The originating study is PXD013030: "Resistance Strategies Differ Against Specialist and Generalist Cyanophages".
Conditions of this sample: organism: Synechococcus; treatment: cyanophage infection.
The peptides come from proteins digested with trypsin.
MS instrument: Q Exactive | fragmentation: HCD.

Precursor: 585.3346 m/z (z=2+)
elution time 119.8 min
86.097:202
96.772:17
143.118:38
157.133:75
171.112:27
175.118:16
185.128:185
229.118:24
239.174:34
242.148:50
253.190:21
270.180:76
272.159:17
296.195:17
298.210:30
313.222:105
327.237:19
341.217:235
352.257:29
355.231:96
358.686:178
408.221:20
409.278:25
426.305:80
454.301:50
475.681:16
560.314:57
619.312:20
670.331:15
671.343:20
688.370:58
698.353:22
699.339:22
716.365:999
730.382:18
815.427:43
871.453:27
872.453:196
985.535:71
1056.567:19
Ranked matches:
  IALGVPTQSAGR (0.99)
Modified residues: none | Elemental formula: C50H88N16O16 | Theoretical neutral mass: 1168.6564 Da | Precursor mass error: -1.5 ppm | Cleavages seen: 7 of 11 | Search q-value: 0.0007 | Precursor neutral mass: 1168.655 Da | Peptide ends: one end was not made by the enzyme
Fragment assignments: 716.365 (y7), 341.217 (int. ALGV), 86.097 (immonium L/I), 872.453 (y9), 185.128 (b2), 358.686 (y7++), 355.231 (b4), 426.305 (a5), 270.180 (int. LGV), 157.133 (a2), 985.535 (y10), 454.301 (b5), 242.148 (int. ALG), 815.427 (y8), 143.118 (int. LG-CO), 298.210 (b3), 171.112 (int. LG), 699.339 (y7-NH3), 698.353 (y7-H2O), 619.312 (y6), 408.221 (y8++), 1056.567 (y11), 327.237 (a4), 175.118 (y1)